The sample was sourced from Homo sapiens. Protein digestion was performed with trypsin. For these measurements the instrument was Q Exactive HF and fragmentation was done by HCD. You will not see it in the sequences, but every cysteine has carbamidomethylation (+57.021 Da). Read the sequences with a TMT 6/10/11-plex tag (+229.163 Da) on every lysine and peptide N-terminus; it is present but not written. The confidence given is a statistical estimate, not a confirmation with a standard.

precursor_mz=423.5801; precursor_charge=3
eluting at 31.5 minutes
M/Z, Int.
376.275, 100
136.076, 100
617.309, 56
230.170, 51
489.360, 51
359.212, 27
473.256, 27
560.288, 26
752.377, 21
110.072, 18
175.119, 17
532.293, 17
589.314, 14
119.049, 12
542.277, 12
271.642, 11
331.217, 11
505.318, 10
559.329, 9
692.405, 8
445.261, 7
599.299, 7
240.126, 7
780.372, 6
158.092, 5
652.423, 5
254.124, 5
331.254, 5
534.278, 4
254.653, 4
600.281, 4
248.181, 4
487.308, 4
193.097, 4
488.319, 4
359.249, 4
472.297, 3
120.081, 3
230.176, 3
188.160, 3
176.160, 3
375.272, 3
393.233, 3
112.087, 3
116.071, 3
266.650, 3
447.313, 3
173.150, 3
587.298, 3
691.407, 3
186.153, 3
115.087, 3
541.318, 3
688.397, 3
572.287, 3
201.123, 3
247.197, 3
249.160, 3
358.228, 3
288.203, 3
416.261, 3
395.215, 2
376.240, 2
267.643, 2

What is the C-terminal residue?
The residue is lysine (K).

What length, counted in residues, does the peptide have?
Residue count: 7.

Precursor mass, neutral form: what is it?
(m/z − 1.00728) × 3 = 1267.718 Da.

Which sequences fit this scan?
1. ENSGYLK (prob. 99%)

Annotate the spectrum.
* 136.076 = imm Y
* 230.170 = cleaved tag
* 331.217 = a1
* 359.212 = b1
* 359.249 = y1-NH3
* 376.275 = y1
* 445.261 = a2
* 473.256 = b2
* 489.360 = y2
* 532.293 = a3
* 542.277 = b3-H2O
* 560.288 = b3
* 589.314 = a4
* 599.299 = b4-H2O
* 600.281 = b4-NH3
* 617.309 = b4
* 652.423 = y3
* 752.377 = a5
* 780.372 = b5